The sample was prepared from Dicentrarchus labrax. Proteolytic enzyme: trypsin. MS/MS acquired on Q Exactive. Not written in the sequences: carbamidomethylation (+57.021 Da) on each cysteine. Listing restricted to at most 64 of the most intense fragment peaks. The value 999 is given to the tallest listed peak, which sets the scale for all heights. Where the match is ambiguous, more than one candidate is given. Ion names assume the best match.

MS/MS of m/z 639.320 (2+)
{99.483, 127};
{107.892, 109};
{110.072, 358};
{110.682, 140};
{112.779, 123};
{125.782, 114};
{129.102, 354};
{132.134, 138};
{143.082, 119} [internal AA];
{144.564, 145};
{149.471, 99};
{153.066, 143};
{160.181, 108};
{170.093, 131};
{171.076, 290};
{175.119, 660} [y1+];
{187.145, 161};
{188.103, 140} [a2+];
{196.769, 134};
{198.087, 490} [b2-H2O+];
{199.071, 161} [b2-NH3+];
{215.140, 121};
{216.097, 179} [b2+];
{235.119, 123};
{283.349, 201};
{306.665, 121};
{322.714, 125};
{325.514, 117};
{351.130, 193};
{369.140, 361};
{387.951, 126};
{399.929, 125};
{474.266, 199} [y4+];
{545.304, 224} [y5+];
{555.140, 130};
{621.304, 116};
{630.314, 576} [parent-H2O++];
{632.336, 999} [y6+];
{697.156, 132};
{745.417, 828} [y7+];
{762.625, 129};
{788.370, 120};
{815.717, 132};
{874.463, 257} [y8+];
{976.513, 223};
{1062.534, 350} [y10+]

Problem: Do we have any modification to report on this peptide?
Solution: No, there is none to report.

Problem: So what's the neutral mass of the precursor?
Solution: From (m/z − 1.00728) × 2 we get 1276.625 Da.

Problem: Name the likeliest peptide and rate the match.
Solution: QSSTEISAAVER, high

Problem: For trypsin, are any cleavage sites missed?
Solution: Missed cleavages: none.

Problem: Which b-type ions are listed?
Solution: b2.

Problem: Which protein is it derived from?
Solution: Proline-rich coiled-coil 2A (prrc2a, A0A8C4GJW8), residues 550 to 561.